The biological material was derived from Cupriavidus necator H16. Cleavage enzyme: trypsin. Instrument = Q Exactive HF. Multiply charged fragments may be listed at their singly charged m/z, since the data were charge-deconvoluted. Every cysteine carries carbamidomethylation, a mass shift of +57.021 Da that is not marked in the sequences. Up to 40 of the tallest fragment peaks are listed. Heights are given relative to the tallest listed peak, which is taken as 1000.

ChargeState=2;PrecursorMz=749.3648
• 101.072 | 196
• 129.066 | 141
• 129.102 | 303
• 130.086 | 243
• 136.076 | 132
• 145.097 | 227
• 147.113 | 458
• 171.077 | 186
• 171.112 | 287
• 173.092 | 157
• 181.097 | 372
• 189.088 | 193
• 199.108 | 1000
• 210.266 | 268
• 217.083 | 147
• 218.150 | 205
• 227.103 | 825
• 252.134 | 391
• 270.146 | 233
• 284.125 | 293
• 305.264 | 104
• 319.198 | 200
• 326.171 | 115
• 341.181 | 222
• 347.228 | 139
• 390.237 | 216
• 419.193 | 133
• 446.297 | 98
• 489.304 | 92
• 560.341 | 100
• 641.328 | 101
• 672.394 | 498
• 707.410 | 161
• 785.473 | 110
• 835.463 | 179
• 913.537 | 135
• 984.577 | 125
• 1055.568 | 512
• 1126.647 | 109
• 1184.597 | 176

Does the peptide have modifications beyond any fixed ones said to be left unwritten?
No, nothing to report.

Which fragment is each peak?
mz,ion
147.113,y1 +K
218.150,y2 +A
319.198,y3 +T
390.237,y4 +A
489.304,y5 +V
560.341,y6 +A
707.410,y7 +F
835.463,y8 +Q
1184.597,y11 +EGY
641.328,y12 2+ +P
217.083,b2 +TD
129.102,y1-H2O
130.086,y1-NH3
189.088,a2
284.125,internal-PEG
101.072,Imm-Q
136.076,Imm-Y

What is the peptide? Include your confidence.
TDPEGYQFAVATAK
Estimated probability: 0.99